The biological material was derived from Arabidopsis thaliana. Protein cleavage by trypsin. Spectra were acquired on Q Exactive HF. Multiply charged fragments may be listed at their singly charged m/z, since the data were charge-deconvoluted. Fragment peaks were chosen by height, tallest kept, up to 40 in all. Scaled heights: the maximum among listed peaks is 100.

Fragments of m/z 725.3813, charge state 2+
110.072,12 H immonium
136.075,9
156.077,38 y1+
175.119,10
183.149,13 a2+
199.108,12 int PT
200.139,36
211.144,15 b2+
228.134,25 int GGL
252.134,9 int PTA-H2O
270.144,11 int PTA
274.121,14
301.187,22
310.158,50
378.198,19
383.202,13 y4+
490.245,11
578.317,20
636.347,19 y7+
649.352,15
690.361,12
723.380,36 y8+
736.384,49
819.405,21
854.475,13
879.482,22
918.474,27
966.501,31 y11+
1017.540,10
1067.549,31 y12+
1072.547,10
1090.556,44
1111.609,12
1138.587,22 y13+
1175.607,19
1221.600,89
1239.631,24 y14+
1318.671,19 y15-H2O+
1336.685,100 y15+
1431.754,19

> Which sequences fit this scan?
#1 IPTATSGVSGPVGGLH 0.99

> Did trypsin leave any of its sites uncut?
The peptide contains none.

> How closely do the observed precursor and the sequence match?
Theoretical m/z = 725.3884, thus error = -9.9 ppm.

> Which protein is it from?
Trihelix transcription factor ASIL2 (ASIL2, Q9LJG8), residues 179 to 194; the same sequence is also encoded elsewhere (other genes: 1).